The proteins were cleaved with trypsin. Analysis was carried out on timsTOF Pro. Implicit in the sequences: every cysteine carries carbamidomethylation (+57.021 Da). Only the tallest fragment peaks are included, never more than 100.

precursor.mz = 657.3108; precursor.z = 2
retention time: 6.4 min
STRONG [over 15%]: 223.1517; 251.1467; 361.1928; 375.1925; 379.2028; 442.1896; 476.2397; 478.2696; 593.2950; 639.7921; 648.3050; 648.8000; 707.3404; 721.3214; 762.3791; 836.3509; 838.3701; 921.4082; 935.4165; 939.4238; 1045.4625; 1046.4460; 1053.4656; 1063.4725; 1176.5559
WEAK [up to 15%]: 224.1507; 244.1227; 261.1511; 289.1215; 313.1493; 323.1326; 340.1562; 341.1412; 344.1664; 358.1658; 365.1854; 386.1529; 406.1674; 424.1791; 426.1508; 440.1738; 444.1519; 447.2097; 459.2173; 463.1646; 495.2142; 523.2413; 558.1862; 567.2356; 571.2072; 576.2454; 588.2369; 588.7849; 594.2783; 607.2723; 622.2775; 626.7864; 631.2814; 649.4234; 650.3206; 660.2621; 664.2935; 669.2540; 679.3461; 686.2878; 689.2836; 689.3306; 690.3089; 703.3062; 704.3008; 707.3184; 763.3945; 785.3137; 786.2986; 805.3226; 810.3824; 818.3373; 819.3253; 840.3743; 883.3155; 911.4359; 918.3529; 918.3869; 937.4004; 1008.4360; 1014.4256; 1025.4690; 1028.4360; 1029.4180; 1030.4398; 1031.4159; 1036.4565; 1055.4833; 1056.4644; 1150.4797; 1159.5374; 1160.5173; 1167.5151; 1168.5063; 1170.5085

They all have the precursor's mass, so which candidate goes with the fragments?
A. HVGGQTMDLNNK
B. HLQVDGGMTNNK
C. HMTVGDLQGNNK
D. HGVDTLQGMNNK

B

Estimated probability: 99%
Fragment matches: y(10) 1063.4725, b(8) 838.3701, b(3)-H2O 361.1928, y(9) 935.4165, y(7) 721.3214, y(8) 836.3509, parent-NH3^2 648.8000, b(5) 593.2950, y(11) 1176.5559, b(3) 379.2028, y(10)-NH3 1046.4460, b(7) 707.3404, parent-H2O^2 648.3050, b(2) 251.1467, a(2) 223.1517, b(4) 478.2696, y(3) 375.1925, y(4) 476.2397, b(10) 1053.4656, b(9) 939.4238, y(10)-H2O 1045.4625, b(9)-H2O 921.4082, y(6) 664.2935, y(2) 261.1511, a(8) 810.3824, y(3)-NH3 358.1658, b(11) 1167.5151, y(7)-NH3 704.3008, y(9)-NH3 918.3869, a(7) 679.3461, y(11)-NH3 1159.5374, y(4)-NH3 459.2173, y(7)-H2O 703.3062, y(8)-NH3 819.3253, b(11)-NH3 1150.4797, a(10) 1025.4690, y(2)-NH3 244.1227, y(11)^2 588.7849, y(10)-H2O^2 523.2413, b(7)-NH3 690.3089, a(9) 911.4359, y(8)-H2O 818.3373, b(6) 650.3206, b(10)-NH3 1036.4565, y(5) 607.2723, b(7)-H2O 689.3306